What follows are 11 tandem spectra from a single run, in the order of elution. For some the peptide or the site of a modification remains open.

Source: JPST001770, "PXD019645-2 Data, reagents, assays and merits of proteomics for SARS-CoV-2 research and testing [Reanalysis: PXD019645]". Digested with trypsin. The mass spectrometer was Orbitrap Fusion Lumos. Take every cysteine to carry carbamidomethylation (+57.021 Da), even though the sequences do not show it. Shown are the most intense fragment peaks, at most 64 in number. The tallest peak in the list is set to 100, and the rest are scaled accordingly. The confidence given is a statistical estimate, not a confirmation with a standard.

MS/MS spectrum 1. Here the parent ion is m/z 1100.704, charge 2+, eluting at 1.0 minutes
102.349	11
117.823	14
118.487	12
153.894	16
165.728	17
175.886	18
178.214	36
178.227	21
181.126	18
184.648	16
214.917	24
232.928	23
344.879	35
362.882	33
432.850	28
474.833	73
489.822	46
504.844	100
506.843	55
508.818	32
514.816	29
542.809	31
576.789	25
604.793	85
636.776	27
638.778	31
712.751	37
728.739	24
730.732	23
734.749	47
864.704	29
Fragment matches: -
Match: no peptide assigned

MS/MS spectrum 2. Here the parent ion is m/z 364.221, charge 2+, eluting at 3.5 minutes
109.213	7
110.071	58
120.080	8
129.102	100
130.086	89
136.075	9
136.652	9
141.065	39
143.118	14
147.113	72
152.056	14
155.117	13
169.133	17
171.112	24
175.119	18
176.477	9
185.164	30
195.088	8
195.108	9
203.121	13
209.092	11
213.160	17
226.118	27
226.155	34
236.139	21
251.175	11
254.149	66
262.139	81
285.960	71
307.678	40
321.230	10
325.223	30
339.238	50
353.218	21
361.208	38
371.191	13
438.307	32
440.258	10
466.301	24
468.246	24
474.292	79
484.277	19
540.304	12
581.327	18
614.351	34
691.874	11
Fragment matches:
  147.113 y1 +K
  262.139 y2 +D
  361.208 y3 +V
  474.292 y4 +L
  254.149 b3 +GPV
  466.301 b5 +LV
  581.327 b6 +D
  129.102 y1-H2O
  130.086 y1-NH3
  236.139 b3-H2O
  226.155 a3
  438.307 a5
Match: GPVLVDK - possible

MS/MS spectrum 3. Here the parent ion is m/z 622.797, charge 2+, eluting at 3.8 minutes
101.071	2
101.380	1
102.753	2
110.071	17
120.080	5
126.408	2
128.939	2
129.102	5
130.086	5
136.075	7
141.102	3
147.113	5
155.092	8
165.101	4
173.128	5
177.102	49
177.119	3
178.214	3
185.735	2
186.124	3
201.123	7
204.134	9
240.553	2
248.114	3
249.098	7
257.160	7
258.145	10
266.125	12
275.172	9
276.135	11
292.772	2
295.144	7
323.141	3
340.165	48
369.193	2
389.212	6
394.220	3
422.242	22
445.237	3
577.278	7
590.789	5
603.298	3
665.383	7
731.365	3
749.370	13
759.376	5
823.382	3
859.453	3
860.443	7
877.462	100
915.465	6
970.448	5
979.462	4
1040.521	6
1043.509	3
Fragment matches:
  147.113 y1 +K
  204.134 y2 +G
  275.172 y3 +A
  258.145 b2 +KE
  129.102 y1-H2O
  130.086 y1-NH3
  186.124 y2-H2O
  257.160 y3-H2O
  110.071 imm(H)
Match: KEETNSSHGAGK - possible

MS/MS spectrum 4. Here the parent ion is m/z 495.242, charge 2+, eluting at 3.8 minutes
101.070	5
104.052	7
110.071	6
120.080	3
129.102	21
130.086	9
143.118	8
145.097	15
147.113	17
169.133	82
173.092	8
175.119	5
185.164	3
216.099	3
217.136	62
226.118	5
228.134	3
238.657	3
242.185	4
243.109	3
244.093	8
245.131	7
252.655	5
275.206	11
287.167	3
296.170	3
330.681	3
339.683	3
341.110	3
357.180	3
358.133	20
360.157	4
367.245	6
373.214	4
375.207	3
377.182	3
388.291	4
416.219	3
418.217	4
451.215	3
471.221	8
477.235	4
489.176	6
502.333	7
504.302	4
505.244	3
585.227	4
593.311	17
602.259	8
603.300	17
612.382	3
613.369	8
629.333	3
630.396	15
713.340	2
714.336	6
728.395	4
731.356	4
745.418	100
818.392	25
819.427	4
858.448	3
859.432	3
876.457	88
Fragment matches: -
Match: not identified

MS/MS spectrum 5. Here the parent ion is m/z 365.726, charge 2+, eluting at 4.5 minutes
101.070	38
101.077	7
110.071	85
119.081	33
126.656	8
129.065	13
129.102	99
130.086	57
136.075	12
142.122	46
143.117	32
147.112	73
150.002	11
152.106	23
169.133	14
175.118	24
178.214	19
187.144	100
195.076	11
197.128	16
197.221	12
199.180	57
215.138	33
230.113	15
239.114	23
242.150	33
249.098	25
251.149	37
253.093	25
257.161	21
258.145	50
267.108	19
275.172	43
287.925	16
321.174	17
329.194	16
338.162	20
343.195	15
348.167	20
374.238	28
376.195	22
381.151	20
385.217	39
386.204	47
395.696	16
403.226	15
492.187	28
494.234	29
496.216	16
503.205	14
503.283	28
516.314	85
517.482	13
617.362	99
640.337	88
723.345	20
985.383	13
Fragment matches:
  147.112 y1 +K
  275.172 y2 +Q
  403.226 y4 +AG
  516.314 y5 +L
  617.362 y6 +T
  215.138 b2 +IT
  129.102 y1-H2O
  130.086 y1-NH3
  257.161 y2-H2O
  258.145 y2-NH3
  385.217 y4-H2O
  386.204 y4-NH3
  197.128 b2-H2O
  187.144 a2
  242.150 int. LAG
  343.195 int. TLAG
  101.070 imm(Q)
Match: ITLAGQK - likely / TLIAGQK - unlikely
Another sequence also explains some of the peaks.

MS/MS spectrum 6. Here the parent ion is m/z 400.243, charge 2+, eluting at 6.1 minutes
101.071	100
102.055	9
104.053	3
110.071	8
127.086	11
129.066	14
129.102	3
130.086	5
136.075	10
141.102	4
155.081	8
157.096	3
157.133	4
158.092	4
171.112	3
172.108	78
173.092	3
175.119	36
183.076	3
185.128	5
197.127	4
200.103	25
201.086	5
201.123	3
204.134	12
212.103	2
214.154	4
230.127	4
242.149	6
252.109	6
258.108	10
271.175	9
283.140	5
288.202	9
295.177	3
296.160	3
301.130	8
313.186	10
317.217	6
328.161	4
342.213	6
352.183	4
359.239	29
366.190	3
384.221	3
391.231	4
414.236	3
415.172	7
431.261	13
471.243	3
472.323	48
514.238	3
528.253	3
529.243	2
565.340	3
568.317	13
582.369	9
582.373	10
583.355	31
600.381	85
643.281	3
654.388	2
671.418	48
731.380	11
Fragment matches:
  175.119 y1 +R
  288.202 y2 +L
  671.418 y6
  242.149 b2 +QL
  313.186 b3 +A
  384.221 b4 +A
  158.092 y1-NH3
  271.175 y2-NH3
  654.388 y6-NH3
  295.177 b3-H2O
  296.160 b3-NH3
  101.071 a1
  214.154 a2
Match: QLAAQLR - possible / QQAALLR - unlikely / QIQAALR - unlikely
Another sequence also explains some of the peaks.

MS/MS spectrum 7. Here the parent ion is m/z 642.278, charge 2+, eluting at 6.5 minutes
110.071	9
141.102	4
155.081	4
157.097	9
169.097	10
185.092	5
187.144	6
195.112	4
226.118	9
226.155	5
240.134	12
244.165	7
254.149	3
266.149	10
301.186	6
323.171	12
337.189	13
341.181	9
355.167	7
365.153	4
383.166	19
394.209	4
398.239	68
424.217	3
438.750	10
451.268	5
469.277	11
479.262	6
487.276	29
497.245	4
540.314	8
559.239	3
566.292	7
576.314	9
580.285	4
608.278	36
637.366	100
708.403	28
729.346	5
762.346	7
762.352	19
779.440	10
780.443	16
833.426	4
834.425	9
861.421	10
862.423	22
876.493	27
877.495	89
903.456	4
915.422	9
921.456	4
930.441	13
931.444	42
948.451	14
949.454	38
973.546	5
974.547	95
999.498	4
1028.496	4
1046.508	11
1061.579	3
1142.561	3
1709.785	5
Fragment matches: -
Match: no reliable match

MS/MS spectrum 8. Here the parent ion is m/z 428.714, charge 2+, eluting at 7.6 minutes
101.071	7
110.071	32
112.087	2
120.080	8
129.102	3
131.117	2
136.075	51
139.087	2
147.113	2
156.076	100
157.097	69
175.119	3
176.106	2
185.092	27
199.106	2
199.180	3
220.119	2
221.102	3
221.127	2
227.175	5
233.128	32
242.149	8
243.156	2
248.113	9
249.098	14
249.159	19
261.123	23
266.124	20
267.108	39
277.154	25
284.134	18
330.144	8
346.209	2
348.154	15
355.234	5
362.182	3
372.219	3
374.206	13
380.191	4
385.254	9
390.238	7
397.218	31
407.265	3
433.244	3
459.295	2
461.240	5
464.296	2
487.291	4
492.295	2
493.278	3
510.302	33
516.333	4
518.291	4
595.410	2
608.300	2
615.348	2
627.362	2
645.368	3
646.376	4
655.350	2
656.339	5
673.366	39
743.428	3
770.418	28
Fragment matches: -
Match: no reliable match

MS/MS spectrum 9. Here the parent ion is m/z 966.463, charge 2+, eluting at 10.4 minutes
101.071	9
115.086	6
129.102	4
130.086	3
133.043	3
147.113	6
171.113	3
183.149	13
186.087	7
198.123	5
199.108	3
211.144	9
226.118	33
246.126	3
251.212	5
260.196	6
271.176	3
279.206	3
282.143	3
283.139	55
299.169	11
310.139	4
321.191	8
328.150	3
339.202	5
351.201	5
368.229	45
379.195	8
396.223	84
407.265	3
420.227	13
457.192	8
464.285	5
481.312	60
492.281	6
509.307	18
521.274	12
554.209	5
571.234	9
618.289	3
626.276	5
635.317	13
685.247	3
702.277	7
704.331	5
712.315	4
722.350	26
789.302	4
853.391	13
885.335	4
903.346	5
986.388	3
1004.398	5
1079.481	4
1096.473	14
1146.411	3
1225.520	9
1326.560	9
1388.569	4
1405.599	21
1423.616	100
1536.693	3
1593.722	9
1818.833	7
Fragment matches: -
Match: none found

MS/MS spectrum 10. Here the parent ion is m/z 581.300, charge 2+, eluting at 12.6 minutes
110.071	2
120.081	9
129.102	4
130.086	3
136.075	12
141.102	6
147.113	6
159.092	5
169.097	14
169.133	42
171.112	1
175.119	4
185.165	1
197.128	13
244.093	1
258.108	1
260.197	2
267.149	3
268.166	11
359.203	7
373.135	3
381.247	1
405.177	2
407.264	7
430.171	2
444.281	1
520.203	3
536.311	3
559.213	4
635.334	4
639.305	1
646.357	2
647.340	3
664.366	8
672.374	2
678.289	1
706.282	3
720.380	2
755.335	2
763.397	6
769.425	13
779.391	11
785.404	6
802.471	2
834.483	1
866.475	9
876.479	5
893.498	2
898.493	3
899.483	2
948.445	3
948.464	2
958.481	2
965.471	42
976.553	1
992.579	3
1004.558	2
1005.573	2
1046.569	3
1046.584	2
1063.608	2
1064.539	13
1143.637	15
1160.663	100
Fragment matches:
  147.113 y1 +K
  260.197 y2 +L
  407.264 y3 +F
  536.311 y4 +E
  755.335 b6
  129.102 y1-H2O
  130.086 y1-NH3
  169.097 b2-NH3
  120.081 imm(F)
  136.075 imm(Y)
Match: KGNYYEFLK - possible / PVNESLCSKK - unlikely
Another sequence also explains some of the peaks.

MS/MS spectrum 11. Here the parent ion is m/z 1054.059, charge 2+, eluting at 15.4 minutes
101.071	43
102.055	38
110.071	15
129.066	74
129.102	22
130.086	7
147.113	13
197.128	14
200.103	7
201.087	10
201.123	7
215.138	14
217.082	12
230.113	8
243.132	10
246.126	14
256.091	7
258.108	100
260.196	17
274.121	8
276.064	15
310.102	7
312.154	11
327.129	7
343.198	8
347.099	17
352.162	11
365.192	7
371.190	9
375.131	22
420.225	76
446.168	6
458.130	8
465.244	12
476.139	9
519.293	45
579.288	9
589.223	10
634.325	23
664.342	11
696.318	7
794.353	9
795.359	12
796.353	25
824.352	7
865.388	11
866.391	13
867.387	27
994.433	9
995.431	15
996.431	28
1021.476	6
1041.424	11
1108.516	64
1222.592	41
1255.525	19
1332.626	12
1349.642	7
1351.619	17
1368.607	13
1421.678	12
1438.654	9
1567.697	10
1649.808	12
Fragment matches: -
Match: no peptide assigned
Several fragments fit a peptide of similar m/z: GAEISEENSEGGLHVDLAQIIEACDVCLK, 3+, precursor 1052.83. Ions: b2 129.066, y1 147.113, b3 258.108, y2 260.196, b4 371.190, y3 420.225, y4 519.293, y5 634.325, y6 794.353, y7 865.388, y8 994.433